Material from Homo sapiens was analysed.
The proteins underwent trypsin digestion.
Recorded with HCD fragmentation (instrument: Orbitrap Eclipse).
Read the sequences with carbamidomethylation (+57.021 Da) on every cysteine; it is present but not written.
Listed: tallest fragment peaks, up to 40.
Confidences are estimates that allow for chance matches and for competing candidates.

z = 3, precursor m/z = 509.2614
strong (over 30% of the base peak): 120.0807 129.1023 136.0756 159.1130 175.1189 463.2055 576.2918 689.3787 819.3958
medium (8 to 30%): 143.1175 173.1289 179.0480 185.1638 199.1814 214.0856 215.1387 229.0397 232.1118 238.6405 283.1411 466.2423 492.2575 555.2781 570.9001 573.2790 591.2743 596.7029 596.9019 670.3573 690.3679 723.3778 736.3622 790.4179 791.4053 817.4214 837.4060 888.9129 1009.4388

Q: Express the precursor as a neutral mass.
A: Applying (m/z − 1.00728) × 3 yields 1524.762 Da.

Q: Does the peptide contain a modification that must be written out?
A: No modification to report.

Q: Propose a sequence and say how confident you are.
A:
  KVEESYTILCQR | 99%

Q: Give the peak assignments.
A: 175.1189 -> y1 | 463.2055 -> y3 | 232.1118 -> y3++ | 576.2918 -> y4 | 689.3787 -> y5 | 790.4179 -> y6 | 573.2790 -> b5 | 736.3622 -> b6 | 837.4060 -> b7 | 555.2781 -> b5-H2O | 819.3958 -> b7-H2O | 215.1387 -> TI internal | 136.0756 -> imm(Y)

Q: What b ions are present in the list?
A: b5, b6 and b7.

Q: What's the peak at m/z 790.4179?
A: For m/z 790.4179, the assignment is y6: the last 6 residues (TILCQR), charge 1+.